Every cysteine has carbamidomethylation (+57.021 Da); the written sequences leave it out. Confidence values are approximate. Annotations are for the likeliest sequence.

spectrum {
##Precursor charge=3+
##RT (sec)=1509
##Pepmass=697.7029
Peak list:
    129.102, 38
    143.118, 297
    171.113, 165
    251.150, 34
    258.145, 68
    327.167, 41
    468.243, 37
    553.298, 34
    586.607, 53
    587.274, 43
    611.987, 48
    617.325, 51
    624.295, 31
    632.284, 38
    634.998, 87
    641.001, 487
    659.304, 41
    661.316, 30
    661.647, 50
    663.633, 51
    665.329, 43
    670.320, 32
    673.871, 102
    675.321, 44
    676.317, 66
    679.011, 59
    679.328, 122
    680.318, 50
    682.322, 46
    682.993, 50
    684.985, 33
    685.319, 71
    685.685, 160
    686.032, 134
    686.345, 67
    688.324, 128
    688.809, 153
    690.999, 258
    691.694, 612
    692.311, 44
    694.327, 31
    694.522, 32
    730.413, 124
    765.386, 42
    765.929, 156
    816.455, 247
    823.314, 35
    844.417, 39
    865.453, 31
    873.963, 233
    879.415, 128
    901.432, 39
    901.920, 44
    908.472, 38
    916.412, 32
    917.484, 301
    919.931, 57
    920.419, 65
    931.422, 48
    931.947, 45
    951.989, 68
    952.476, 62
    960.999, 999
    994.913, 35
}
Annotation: y9++ at 553.298 | y10++ +Q at 617.325 | y11++ +I at 673.871 | y12++ +L at 730.413 | y13++ +A at 765.929 | y14++ +T at 816.455 | y15++ +D at 873.963 | y16++ +S at 917.484 | y16+++ at 611.987 | y17++ +S at 960.999 | y17+++ at 641.001 | b2+ +GL at 171.113 | b3+ +S at 258.145 | b7+ at 632.284 | b17++ at 908.472 | y1-H2O+ at 129.102 | y15-NH3++ at 865.453 | y17-H2O++ at 951.989 | y17-NH3++ at 952.476 | b4-H2O+ at 327.167 | a2+ at 143.118 | precursor-H2O+++ at 691.694 | int IH at 251.150
Assignment: GLSSDTALIQHQRIHTGEK
Conf.: very high
PTMs: none
Formula: C88H147N29O30
Calculated mass: 2090.0869 Da
Error: +0.0 ppm
Share of listed intensity explained: 62%
Cleavages seen: 10 of 18
Measured neutral mass: 2090.087 Da
Order not fixed by the main ion series: G1-L2, H11-G17, E18-K19

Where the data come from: Sample details: run type: standard. Note that fragmentation was by HCD. The peptides are synthetic standards.